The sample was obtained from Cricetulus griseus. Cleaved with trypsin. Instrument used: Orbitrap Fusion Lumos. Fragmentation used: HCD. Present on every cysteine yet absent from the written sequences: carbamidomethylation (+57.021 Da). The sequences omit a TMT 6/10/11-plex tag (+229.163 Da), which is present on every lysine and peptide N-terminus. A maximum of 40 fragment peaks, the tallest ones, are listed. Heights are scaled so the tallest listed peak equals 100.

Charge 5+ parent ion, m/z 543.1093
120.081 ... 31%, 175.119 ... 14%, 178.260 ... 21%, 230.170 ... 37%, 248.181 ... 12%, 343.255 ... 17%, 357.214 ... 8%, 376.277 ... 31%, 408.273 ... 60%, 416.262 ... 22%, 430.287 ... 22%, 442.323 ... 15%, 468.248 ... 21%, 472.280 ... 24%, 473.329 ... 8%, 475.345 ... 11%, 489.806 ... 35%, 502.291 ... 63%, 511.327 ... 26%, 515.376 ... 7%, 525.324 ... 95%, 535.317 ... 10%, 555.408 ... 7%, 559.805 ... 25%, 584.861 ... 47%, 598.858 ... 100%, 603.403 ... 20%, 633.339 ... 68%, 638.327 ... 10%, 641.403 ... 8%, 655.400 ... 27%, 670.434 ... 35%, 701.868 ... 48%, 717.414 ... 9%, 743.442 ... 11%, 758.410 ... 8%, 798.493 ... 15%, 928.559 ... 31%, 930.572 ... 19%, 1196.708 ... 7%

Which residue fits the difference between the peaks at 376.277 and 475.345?
The gap amounts to 99.068; the matching residue is valine (V) at residue mass 99.068.

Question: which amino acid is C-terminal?
Lysine (K)

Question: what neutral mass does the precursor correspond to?
2710.510 Da, where the mass equals 5 times (m/z − 1.00728).

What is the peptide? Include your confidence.
LKDYAFIHFDERDGAVK
Estimated confidence: secure, 99%

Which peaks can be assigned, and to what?
376.277	y1
475.345	y2
603.403	y4
502.291	y7 2+
559.805	y8 2+
633.339	y9 2+
701.868	y10 2+
468.248	y10 3+
758.410	y11 2+
343.255	b1
408.273	b3 2+
489.806	b4 2+
525.324	b5 2+
1196.708	b6
598.858	b6 2+
655.400	b7 2+
120.081	imm. F
230.170	cleaved tag